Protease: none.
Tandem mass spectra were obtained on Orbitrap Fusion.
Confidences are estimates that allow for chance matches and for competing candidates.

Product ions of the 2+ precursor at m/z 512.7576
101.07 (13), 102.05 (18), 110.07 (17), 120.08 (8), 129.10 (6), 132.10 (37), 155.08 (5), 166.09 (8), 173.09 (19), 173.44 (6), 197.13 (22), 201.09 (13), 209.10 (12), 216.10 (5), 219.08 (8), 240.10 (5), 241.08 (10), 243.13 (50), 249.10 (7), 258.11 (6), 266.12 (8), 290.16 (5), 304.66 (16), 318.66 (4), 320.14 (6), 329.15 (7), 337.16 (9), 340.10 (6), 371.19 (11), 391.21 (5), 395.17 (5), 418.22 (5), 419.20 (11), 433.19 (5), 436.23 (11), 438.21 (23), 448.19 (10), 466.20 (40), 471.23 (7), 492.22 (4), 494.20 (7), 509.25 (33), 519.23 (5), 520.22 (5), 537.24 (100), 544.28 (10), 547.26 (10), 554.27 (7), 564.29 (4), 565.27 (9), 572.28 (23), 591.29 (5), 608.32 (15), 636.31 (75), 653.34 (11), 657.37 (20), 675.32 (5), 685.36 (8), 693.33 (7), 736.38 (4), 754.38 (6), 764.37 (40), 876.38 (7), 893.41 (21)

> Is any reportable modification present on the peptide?
No, nothing to report.

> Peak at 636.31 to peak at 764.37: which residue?
With a residue mass of 128.06, glutamine (Q) matches the gap of 128.06.

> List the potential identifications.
{"AEQHAVQEL": "99%"}

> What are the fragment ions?
537.24 -> b(5); 636.31 -> b(6); 243.13 -> y(2)-H2O; 764.37 -> b(7); 466.20 -> b(4); 132.10 -> y(1); 509.25 -> a(5); 438.21 -> a(4); 893.41 -> b(8); 173.09 -> a(2); 102.05 -> imm E; 110.07 -> imm H; 608.32 -> a(6); 201.09 -> b(2); 209.10 -> internal-HA; 436.23 -> internal-QHAV; 371.19 -> y(3)-H2O; 448.19 -> b(4)-H2O; 337.16 -> internal-QHA; 266.12 -> internal-QH; 329.15 -> b(3); 876.38 -> b(8)-NH3; 258.11 -> internal-EQ; 240.10 -> internal-EQ-H2O; 395.17 -> internal-EQH; 519.23 -> b(5)-H2O; 520.22 -> b(5)-NH3; 318.66 -> b(6)(2+); 736.38 -> a(7)

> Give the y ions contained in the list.
y1.

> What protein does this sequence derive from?
Rho-related BTB domain-containing protein 1 (RHOBTB1, O94844), residues 575 to 583.